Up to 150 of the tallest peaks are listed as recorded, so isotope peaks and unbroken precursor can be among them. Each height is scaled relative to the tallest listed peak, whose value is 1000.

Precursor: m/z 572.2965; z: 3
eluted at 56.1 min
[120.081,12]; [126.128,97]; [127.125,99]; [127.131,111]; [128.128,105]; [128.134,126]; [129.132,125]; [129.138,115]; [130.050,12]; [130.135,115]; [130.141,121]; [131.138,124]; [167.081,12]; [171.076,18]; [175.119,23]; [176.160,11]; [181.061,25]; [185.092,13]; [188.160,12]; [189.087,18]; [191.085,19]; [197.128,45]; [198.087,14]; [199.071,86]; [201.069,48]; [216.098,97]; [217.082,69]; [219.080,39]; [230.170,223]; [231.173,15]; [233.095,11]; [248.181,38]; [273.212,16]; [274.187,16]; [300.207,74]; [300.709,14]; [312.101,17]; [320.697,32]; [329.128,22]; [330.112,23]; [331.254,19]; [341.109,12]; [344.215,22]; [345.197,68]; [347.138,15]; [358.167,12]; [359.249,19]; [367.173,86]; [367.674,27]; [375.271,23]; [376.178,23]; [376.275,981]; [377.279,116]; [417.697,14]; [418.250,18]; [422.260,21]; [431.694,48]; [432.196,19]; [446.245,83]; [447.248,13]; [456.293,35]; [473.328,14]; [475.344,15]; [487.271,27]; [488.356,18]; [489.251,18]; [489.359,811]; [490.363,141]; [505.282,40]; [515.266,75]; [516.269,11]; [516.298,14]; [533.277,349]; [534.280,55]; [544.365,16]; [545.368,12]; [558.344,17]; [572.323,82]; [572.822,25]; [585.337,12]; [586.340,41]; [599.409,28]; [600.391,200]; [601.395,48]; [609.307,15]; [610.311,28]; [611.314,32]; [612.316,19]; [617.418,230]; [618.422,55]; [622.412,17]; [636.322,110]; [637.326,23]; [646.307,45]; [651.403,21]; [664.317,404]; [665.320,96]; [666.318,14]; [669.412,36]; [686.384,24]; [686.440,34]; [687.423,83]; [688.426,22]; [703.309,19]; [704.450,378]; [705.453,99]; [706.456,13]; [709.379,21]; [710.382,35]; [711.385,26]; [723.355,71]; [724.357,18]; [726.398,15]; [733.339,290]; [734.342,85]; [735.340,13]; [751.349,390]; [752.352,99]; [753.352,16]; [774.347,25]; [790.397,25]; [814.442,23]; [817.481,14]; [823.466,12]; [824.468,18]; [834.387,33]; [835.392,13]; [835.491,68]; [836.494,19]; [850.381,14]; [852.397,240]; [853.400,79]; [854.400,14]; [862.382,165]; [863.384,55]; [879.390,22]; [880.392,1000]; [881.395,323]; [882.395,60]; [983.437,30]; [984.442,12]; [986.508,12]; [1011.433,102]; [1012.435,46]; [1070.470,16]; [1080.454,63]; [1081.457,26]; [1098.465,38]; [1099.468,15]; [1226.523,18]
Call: (+229.16)-DTSMSEMSQLK(+229.16)
Assignment confidence: firm, 99%
Mods: a TMT 6/10/11-plex tag on the N-terminus and a TMT 6/10/11-plex tag on K11 | Elemental formula: C65[13C]8H125N15[15N]2O25S2 | Theoretical neutral mass: 1713.8683 Da | Intensity explained: 86% | Backbone bonds with an ion: 10 of 10 | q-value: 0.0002 | Observed mass: 1713.868 Da
Annotated peaks: 376.28 y1 | 489.36 y2 | 617.42 y3 | 704.45 y4 | 835.49 y5 | 418.25 y5^2 | 345.20 b1 | 446.25 b2 | 533.28 b3 | 664.32 b4 | 751.35 b5 | 880.39 b6 | 1011.43 b7 | 1098.47 b8 | 1226.52 b9 | 359.25 y1-NH3 | 599.41 y3-H2O | 600.39 y3-NH3 | 686.44 y4-H2O | 687.42 y4-NH3 | 344.22 y4-NH3^2 | 817.48 y5-H2O | 515.27 b3-H2O | 646.31 b4-H2O | 733.34 b5-H2O | 862.38 b6-H2O | 1080.45 b8-H2O | 505.28 a3 | 636.32 a4 | 723.36 a5 | 852.40 a6 | 983.44 a7 | 1070.47 a8 | 171.08 int TS-H2O | 189.09 int TS | 191.09 int SM-CO | 198.09 int SQ-H2O | 199.07 int SE-H2O | 201.07 int SM-H2O | 216.10 int SQ | 217.08 int SE | 219.08 int SM | 329.13 int MSQ-H2O | 347.14 int MSQ | 230.17 intact tag | 126.13 tag reporter | 127.13 tag reporter | 127.13 tag reporter | 128.13 tag reporter | 128.13 tag reporter | 129.13 tag reporter | 129.14 tag reporter | 130.14 tag reporter | 130.14 tag reporter | 131.14 tag reporter | 231.17 intact tag M+1 | 377.28 y1 M+1 | 447.25 b2 M+1 | 490.36 y2 M+1 | 516.27 b3-H2O M+1 | 534.28 b3 M+1 | 601.40 y3-NH3 M+1 | 618.42 y3 M+1 | 637.33 a4 M+1 | 665.32 b4 M+1 | 666.32 b4 M+2 | 688.43 y4-NH3 M+1 | 705.45 y4 M+1 | 706.46 y4 M+2 | 724.36 a5 M+1 | 734.34 b5-H2O M+1 | 735.34 b5-H2O M+2 | 752.35 b5 M+1 | 753.35 b5 M+2 | 836.49 y5 M+1 | 853.40 a6 M+1 | 854.40 a6 M+2 | 863.38 b6-H2O M+1 | 881.40 b6 M+1 | 882.40 b6 M+2 | 984.44 a7 M+1 | 1012.44 b7 M+1 | 1081.46 b8-H2O M+1 | 1099.47 b8 M+1

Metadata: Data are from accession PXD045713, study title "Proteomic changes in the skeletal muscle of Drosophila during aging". In terms of species, the sample is from Drosophila melanogaster. Conditions of this sample: run type: fraction series; strain: w1118; material: thorax (skeletal muscle), male; mixed conditions: age 1 week and 8 weeks; fraction: 12. Digested with trypsin. Instrument and fragmentation method: Orbitrap Fusion, HCD.